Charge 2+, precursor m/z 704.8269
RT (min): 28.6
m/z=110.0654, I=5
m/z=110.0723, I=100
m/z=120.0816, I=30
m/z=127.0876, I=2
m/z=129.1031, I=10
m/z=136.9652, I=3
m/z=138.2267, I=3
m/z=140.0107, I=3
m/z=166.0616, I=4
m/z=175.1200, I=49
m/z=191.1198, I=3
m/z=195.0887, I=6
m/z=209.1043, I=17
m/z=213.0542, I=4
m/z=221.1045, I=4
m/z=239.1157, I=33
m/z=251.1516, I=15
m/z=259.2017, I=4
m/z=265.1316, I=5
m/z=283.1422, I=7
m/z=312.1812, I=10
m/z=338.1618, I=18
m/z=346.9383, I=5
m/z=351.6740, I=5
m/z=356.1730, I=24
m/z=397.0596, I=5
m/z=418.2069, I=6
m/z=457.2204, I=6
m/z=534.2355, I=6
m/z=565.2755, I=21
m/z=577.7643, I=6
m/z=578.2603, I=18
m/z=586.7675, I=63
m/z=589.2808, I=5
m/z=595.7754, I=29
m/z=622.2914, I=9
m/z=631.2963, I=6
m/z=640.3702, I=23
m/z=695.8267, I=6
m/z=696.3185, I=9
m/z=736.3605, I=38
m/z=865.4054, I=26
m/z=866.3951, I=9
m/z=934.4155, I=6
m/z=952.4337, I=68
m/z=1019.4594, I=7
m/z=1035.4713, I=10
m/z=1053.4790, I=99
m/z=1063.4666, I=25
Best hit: FAHTSEFNYHR [99%]
Modifications: none; Calculated mass: 1407.6320 Da; Intensity explained: 77%; Backbone bonds with an ion: 10 of 10; Taxon: Homo sapiens; Observed mass: 1407.639 Da
Matched peaks: [(110.07, "imm. H"), (120.08, "imm. F"), (175.12, "y_1"), (191.12, "a_2"), (209.10, "AH internal"), (221.10, "HT-H2O internal"), (239.12, "HT internal"), (312.18, "y_2"), (338.16, "b_3-H2O"), (356.17, "b_3"), (457.22, "b_4"), (586.77, "y_9-H2O 2+"), (589.28, "y_4"), (595.78, "y_9 2+"), (622.29, "y_10-H2O 2+"), (631.30, "y_10 2+"), (695.83, "precursor-H2O 2+"), (696.32, "precursor-NH3 2+"), (736.36, "y_5"), (865.41, "y_6"), (934.42, "b_8"), (952.43, "y_7"), (1035.47, "y_8-H2O"), (1053.48, "y_8")]

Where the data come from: This one is from Homo sapiens. The protease here was trypsin. Ions fragmented via HCD.